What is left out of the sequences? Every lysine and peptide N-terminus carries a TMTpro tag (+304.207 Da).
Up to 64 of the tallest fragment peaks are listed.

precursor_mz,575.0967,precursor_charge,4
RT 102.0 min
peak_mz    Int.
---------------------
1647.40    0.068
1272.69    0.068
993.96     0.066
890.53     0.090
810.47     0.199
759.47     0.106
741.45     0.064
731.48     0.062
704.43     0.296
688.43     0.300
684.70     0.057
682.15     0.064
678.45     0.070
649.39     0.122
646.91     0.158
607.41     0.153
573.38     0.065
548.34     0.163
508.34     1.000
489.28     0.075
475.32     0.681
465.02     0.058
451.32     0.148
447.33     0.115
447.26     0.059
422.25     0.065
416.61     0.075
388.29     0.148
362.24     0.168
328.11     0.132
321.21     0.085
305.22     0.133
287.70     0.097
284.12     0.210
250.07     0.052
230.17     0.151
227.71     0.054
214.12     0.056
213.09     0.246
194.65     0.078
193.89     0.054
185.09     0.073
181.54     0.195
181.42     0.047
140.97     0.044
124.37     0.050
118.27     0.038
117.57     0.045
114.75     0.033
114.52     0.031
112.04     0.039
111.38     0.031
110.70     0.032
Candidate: GIVNATKDPDAVGK [99%]
Modified residues: only the fixed ones; Monoisotopic mass: 2296.3572 Da; Matched intensity: 70%; Bond coverage: 10 of 13; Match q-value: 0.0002; Protein: NADH dehydrogenase [ubiquinone] 1 alpha subcomplex subunit 9, mitochondrial (Ndufa9, Q9DC69); Species: Mus musculus; Measured neutral mass: 2296.358 Da
Assignments:
451.32	y1
508.34	y2
607.41	y3
678.45	y4
890.53	y6
362.24	b1
475.32	b2
688.43	b4
759.47	b5
646.91	b7^2
704.43	b8^2
810.47	b10^2
741.45	b5-18
447.33	a2
731.48	a5
185.09	int. DP-28
213.09	int. DP
214.12	int. VN
284.12	int. PDA
328.11	int. DPD
548.34	int. KD
649.39	int. TKD
305.22	intact tag

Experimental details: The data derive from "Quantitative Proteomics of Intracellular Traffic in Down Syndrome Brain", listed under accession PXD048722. Biological source: Mus musculus. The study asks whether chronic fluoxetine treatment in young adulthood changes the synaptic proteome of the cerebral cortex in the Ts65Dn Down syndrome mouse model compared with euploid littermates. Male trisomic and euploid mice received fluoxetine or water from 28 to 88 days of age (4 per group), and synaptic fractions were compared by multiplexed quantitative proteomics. Conditions of this sample: strain: Ts65Dn x B6C3F1 offspring; material: cerebral cortex synaptic fraction; extract: Triton-insoluble synaptic fraction. Proteins were subjected to digestion with trypsin. Analysis was carried out on Orbitrap Fusion.